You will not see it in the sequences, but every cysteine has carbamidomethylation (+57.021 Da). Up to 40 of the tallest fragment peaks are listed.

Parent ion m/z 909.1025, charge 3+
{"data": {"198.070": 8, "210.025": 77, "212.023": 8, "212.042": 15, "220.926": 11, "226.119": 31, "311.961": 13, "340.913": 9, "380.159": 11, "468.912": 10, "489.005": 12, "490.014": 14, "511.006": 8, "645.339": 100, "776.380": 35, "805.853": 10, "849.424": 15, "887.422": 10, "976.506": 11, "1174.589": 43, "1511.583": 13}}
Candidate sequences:
#1 GNPQPVNAAGVESGSDAPTSLMPGLCAK	60%
What each peak is: y6 645.339; y7 776.380; y9 976.506; y11 1174.589; b9 849.424; b4-NH3 380.159; int(PQ) 226.119

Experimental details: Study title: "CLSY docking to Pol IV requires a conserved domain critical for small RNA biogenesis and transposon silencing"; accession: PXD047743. Material from Arabidopsis thaliana was analysed. Sample conditions: material: flowers, immunoprecipitated. Digestion of the proteins employed trypsin. Measurements were performed with Q Exactive as the instrument.